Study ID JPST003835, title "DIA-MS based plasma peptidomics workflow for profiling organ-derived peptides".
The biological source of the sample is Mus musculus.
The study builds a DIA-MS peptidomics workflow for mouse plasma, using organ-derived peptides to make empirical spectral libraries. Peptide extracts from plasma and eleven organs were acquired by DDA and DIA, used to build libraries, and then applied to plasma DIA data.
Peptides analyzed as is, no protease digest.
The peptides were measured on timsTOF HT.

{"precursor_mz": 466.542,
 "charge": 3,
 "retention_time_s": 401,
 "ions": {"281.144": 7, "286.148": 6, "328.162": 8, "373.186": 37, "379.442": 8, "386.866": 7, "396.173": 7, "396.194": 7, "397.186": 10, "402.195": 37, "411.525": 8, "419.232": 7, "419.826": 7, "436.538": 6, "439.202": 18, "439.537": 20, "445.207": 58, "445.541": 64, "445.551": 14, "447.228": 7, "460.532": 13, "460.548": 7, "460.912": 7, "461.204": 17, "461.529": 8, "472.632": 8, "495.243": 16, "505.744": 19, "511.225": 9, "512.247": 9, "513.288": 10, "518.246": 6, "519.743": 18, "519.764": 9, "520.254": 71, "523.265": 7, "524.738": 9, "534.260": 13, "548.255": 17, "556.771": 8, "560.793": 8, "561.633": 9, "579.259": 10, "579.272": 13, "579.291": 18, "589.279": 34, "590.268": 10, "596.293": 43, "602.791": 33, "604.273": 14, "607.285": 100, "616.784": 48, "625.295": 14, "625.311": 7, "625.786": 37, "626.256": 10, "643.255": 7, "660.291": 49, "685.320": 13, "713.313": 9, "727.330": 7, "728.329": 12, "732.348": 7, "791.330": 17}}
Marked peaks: 660.291 y6+, 791.330 y7+ +M, 396.173 y7++, 286.148 b2+ +RE, 373.186 b3+ +S, 520.254 b4+ +F, 607.285 b5+ +S, 519.743 b9++, 548.255 b10++ +G, 616.784 b11++ +H, 596.293 y6-CH4SO+, 643.255 y6-NH3+, 727.330 y7-CH4SO+, 589.279 b5-H2O+, 511.225 b9-NH3++, 579.291 a5+, 445.207 parent-CH4SO+++, 460.532 parent-H2O+++, 445.541 parent-CH4SO+++ M+1
First choice: RESFSMGSRGHM[Oxidation], 99%
Matched intensity: 54%
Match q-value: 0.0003
Taxon: Mus musculus
Observed mass: 1396.604 Da
Stretches of unproven order: R1-E2, G7-R9